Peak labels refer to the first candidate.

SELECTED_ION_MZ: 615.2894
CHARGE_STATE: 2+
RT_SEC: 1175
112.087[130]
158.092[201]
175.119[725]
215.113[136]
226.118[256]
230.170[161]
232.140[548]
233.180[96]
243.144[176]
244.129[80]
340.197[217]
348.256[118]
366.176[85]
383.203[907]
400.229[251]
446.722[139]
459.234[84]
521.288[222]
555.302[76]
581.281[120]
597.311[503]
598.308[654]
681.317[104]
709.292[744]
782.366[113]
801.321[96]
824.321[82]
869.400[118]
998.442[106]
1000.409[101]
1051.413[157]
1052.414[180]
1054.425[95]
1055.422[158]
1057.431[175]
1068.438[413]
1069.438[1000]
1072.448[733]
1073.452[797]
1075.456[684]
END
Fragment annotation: 112.09 is immonium R-NH3, 158.09 is y1-NH3, 175.12 is y1, 215.11 is y2-NH3, 232.14 is y2, 521.29 is b2, 681.32 is b3, 709.29 is y6, 782.37 is b4, 824.32 is y7, 869.40 is b5, 998.44 is b6
Call: [+304.2071]-TDC[+57.0215]TSEGR (prob. 0.99)
Molecular formula: C41[13C]7H81N13[15N]2O20S | Theoretical neutral mass: 1228.5679 Da | Error: -2.9 ppm | Share of listed intensity explained: 28% | Backbone bonds with an ion: 7 of 7 | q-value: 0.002

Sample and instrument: The sample was obtained from Homo sapiens. The proteins were cleaved with trypsin. Fragmentation was carried out by HCD, with Orbitrap Exploris 480 as the instrument.